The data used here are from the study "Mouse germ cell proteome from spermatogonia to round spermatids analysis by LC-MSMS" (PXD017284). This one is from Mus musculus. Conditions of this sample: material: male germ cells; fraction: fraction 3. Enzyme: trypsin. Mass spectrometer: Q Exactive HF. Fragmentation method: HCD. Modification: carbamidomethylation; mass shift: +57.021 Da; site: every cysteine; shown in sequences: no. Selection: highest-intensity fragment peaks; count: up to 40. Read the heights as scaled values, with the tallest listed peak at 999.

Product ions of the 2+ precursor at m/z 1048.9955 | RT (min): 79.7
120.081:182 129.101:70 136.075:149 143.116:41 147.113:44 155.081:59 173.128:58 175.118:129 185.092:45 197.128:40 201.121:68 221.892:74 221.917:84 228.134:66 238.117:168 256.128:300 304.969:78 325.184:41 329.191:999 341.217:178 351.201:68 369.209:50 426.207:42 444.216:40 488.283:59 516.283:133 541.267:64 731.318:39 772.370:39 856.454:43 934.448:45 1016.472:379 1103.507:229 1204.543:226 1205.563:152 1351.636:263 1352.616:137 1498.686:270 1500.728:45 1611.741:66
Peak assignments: y1 (175.12); y3 (329.19); y4 (444.22); y5 (541.27); y10 (1016.47); y11 (1103.51); y12 (1204.54); y13 (1351.64); y14 (1498.69); y4-H2O (426.21); internal-PG (155.08); internal-SP (185.09); internal-PGT-H2O (238.12); internal-PGT (256.13); internal-PGTL (369.21); F immonium (120.08)
Proposed sequence: TEPGTLFFTSPFGSSPN[+0.9840]GPR (0.98)
Mods: deamidation on N17 | Molecular formula: C95H137N23O31 | Monoisotopic mass: 2095.9851 Da | Error: -4.1 ppm | Explained intensity: 65% | Backbone bonds with an ion: 9 of 19 | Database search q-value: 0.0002 | Protein: Histone-lysine N-methyltransferase 2C (Kmt2c, Q8BRH4) | Residues: 4050-4069 | Order not shown by the fragments: T1-L6, P11-S15, G18-P19